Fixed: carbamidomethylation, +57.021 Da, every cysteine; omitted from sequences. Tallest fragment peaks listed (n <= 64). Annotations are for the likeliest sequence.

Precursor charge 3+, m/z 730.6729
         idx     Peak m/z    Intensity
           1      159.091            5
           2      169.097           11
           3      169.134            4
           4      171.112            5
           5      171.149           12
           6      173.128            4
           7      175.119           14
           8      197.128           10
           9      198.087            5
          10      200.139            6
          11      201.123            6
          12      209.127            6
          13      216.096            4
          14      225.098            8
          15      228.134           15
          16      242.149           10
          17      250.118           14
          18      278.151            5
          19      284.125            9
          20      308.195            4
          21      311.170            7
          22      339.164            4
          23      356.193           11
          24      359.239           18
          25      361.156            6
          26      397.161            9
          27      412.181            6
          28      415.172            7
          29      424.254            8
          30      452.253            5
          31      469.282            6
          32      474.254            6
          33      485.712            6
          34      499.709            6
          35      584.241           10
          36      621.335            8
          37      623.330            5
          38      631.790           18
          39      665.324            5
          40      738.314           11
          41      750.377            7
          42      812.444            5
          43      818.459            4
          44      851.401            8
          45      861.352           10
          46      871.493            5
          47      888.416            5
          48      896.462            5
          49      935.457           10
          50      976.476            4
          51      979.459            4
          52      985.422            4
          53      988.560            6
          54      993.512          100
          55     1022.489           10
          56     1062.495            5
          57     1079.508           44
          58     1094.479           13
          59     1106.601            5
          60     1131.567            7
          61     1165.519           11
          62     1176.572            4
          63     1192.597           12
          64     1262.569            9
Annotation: [(175.12, "y1"), (359.24, "y3"), (621.34, "y5"), (311.17, "y5++"), (750.38, "y6"), (935.46, "y8"), (1022.49, "y9"), (1079.51, "y10"), (1192.60, "y11"), (665.32, "y12++"), (888.42, "y16++"), (415.17, "b3"), (861.35, "b7"), (499.71, "b8++"), (397.16, "b3-H2O"), (1094.48, "b9-NH3"), (250.12, "a2")]
Peptide call: NYHSLMDHLGSGQEFDLAR
Chance of being right: 99%
PTMs: none
Calculated mass: 2188.9960 Da
Precursor mass error: +0.4 ppm
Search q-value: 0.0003
Order taken from the database: N1-H3, S4-D7, G12-Q13, F15-D16, L17-A18

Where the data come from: Sample conditions: organism: human gut metagenome; material: feces. Proteins were digested with trypsin. The instrument in this experiment was Q Exactive HF.